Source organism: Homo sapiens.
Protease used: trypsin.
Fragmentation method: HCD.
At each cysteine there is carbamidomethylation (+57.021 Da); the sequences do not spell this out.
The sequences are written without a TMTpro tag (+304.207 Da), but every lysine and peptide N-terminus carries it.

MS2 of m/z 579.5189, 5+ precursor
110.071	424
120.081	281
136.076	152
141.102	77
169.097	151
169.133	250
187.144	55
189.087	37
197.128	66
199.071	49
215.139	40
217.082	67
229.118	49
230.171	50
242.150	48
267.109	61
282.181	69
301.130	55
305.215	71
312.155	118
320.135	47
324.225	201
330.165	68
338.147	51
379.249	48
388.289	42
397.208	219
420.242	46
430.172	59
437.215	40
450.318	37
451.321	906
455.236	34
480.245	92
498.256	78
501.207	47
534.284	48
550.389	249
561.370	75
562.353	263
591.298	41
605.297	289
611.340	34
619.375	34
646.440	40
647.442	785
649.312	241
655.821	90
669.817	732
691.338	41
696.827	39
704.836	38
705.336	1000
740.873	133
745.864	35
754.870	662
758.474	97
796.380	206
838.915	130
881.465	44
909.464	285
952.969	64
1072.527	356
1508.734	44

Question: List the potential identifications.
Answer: DNDFIYHEAVPALDTLQPVK (high)

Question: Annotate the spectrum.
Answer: 110.07 (immonium H); 120.08 (immonium F); 136.08 (immonium Y); 141.10 (int PA-CO); 169.10 (int PA); 169.13 (int VP-CO); 187.14 (int TL-CO); 189.09 (int DT-CO); 197.13 (int VP); 199.07 (int DT-H2O); 215.14 (int TL); 217.08 (int DT); 229.12 (int LD); 242.15 (int LQ); 267.11 (int HE); 282.18 (int PAL); 301.13 (int YH); 305.22 (cleaved tag); 312.16 (int LDT-H2O); 320.14 (int HEA-H2O); 324.23 (y3(2+)); 330.17 (int LDT); 338.15 (int HEA); 397.21 (int EAVP); 420.24 (b1); 430.17 (int YHE); 437.22 (int HEAV); 451.32 (y1); 498.26 (int PALDT); 501.21 (int YHEA); 534.28 (b2); 550.39 (y2); 605.30 (b7(2+)); 611.34 (int PALDTL); 647.44 (y3); 649.31 (b3); 669.82 (b8(2+)); 696.83 (b9-NH3(2+)); 705.34 (b9(2+)); 745.86 (b10-H2O(2+)); 754.87 (b10(2+)); 758.47 (y4-NH3); 796.38 (b4); 838.92 (b12(2+)); 881.47 (a5); 909.46 (b5); 952.97 (b14(2+)); 1072.53 (b6); 1508.73 (b10)

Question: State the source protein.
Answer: Tyrosine-protein phosphatase non-receptor type 23 (PTPN23, Q9H3S7), residues 315 to 334.

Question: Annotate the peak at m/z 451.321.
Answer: That's y1 at m/z 451.321, in other words the last residue (K), charge 1+.